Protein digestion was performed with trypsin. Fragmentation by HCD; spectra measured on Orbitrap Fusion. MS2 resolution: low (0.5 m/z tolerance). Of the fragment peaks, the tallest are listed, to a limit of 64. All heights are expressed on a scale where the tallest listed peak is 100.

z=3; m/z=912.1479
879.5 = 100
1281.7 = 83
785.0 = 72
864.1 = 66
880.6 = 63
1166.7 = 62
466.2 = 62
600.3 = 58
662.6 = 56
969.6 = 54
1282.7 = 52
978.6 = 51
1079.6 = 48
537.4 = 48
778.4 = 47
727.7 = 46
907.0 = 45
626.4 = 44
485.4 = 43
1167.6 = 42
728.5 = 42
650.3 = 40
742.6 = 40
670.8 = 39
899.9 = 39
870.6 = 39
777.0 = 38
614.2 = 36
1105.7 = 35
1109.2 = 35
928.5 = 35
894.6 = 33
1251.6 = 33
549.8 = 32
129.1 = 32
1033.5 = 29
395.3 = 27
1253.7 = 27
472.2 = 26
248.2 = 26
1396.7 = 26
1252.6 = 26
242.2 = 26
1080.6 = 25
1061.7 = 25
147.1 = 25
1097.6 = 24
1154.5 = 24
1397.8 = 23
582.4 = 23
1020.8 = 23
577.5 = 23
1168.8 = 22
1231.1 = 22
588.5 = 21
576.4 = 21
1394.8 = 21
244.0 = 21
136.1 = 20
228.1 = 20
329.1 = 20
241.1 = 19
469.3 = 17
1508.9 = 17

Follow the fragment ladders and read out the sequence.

The 3+ precursor ion, m/z 912.1479, has neutral mass 2733.422 Da.

y-ion series, C-terminus onward, starting at 19.018 (water plus a proton):
y1 147.1: +128.1 = K/Q
y2 248.2: +101.1 = T
y3 395.3: +147.1 = F
y4 466.2: +70.9 = A
y5 537.4: +71.2 = A
y6 650.3: +112.9 = L/I
y7 778.4: +128.1 = K/Q
y8 879.5: +101.1 = T
y9 978.6: +99.1 = V
y10 1079.6: +101.0 = T
y11 1166.7: +87.1 = S
y12 1281.7: +115.0 = D
y13 1394.8: +113.1 = L/I
y14 1508.9: +114.1 = N
Going from the last y ion to the whole peptide (MH+): 1225.5 = unidentified residues

With a proton (1.007) as the starting point, the b ladder from the N-terminus reads:
b2 244.0: +243.0 = a gap, perhaps D + K/Q, or E + N, or G + W, or R + S
b 600.3: +356.3 = unidentified residues
b 969.6: +369.3 = unidentified residues
b 1097.6: +128.0 = K/Q

Joining the ladders at b 1097.6 and y 1508.9: 128.9 = E

That gives [gap 243.0][gap 356.3][gap 369.3](K/Q)ENLDSTVT(K/Q)LAAFT(K/Q); these steps do not settle the rest. L stands for leucine or isoleucine, which have the same mass.

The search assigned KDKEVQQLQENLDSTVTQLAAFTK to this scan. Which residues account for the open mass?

- KD: calculated 243.122, observed 243.0
- KEV: calculated 356.206, observed 356.3
- QQL: calculated 369.201, observed 369.3
Peptide mass: 2733.418 Da (calculated).

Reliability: very strong, 99%
Peak assignments: y1-H2O = 129.1; y1 = 147.1; b2 = 244.0; y2 = 248.2; y3 = 395.3; y4 = 466.2; b8(2+) or b12(3+) = 485.4; y5 = 537.4; b9(2+) = 549.8; b5-H2O = 582.4; b5 = 600.3; b10(2+) = 614.2; y6 = 650.3; b12(2+) = 727.7; y7 = 778.4; b13(2+) = 785.0; y8 = 879.5; y8 isotope = 880.6; b16(2+) = 928.5; b8 = 969.6; y9 = 978.6; y10 = 1079.6; b9 = 1097.6; y11 = 1166.7; y11 isotope = 1167.6; y12 = 1281.7; y12 isotope = 1282.7; y13 = 1394.8; y14 = 1508.9